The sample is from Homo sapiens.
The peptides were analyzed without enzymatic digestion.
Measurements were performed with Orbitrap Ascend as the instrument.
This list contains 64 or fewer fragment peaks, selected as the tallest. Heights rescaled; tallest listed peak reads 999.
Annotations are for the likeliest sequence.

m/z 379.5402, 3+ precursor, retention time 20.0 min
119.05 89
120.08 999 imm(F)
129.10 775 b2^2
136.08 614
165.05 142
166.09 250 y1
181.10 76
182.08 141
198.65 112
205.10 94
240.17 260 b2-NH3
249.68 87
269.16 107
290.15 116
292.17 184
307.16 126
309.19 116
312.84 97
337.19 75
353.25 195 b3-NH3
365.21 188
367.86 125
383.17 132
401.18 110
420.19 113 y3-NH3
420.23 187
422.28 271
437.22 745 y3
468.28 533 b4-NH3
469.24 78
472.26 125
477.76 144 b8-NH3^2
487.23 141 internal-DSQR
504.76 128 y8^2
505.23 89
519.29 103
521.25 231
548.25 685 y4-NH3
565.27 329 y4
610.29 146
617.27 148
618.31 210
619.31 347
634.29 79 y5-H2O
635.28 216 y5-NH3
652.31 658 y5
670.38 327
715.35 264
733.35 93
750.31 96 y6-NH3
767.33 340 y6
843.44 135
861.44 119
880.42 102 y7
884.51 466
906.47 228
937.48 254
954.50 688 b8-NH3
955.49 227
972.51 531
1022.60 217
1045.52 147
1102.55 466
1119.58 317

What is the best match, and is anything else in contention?
KKIDSQRDF
Probability: 0.99

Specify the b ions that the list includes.
b2.

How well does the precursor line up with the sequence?
Using the theoretical m/z of 379.5401, one obtains an error of +0.2 ppm.